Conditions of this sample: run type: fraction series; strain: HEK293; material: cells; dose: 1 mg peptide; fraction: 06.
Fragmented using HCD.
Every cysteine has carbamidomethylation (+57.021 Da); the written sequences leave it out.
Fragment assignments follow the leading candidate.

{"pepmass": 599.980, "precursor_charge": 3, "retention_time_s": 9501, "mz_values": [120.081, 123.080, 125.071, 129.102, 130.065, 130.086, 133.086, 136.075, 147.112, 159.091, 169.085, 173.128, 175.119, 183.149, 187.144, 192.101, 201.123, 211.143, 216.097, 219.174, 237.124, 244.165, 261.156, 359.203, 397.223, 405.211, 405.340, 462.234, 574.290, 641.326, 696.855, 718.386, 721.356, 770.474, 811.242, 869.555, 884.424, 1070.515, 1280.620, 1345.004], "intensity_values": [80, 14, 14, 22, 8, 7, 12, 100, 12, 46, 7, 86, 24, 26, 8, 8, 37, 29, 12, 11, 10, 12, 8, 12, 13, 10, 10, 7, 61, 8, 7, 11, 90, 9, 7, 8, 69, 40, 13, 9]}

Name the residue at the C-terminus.
Arginine, i.e. R.

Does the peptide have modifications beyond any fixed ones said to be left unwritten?
Nope.

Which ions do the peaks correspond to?
175.12	y1
359.20	y3
574.29	y5
721.36	y6
884.42	y7
1070.52	y8
1280.62	y10
201.12	b2
405.21	b4
173.13	a2
183.15	internal-IP-CO
211.14	internal-IP
216.10	internal-SQ
261.16	internal-LF
397.22	internal-PLW
120.08	Imm-F
136.08	Imm-Y
159.09	Imm-W

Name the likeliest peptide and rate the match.
SLFGIPLWYFSQSPR (99%)

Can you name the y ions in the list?
y1, y3, y5, y6, y7, y8 and y10.

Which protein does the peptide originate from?
SUN domain-containing protein 1 (SUN1, O94901), residues 642 to 656.

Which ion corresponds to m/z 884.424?
m/z 884.424 is due to y7, that is, the last 7 residues (YFSQSPR), charge 1+.

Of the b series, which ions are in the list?
b2 and b4.